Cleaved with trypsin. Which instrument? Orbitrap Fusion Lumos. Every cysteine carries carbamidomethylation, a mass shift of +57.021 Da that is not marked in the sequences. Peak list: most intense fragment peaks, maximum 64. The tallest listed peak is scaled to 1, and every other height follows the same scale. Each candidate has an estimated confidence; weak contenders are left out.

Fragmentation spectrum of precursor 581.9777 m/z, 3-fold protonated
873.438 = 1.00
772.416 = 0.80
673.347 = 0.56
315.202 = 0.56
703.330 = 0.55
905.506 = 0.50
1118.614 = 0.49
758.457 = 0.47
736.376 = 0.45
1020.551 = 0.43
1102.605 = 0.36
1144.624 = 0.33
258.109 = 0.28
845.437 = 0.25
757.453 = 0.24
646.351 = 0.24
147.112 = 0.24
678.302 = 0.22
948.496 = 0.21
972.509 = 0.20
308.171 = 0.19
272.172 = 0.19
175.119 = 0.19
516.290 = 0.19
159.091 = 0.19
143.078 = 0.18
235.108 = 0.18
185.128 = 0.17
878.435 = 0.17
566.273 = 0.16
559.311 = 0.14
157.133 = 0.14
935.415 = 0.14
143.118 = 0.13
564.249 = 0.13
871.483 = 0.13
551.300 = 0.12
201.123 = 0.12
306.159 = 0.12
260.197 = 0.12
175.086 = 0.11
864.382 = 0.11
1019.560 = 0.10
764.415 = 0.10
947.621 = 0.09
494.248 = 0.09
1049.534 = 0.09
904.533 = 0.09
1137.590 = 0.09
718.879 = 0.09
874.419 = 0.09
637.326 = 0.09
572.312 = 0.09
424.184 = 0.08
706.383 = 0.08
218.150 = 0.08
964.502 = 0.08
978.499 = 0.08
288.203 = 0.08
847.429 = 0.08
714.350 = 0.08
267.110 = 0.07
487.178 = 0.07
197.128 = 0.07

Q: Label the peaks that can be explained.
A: y1 +K = 147.11 | y2 +A = 218.15 | y3 +P = 315.20 | y7 = 673.35 | y8 +V = 772.42 | y9 +V = 871.48 | y11 +EH = 1137.59 | y13²⁺ +WI = 718.88 | b3 +VAH = 308.17 | b4 +W = 494.25 | b6 +IE = 736.38 | b7 +H = 873.44 | b8 +V = 972.51 | y2-NH3 = 201.12 | a2 = 143.12 | a7 = 845.44 | internal HWIE = 566.27 | imm(W) = 159.09

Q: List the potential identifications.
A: VAHWIEHVVGATEPAK
Certainty: very high, 99%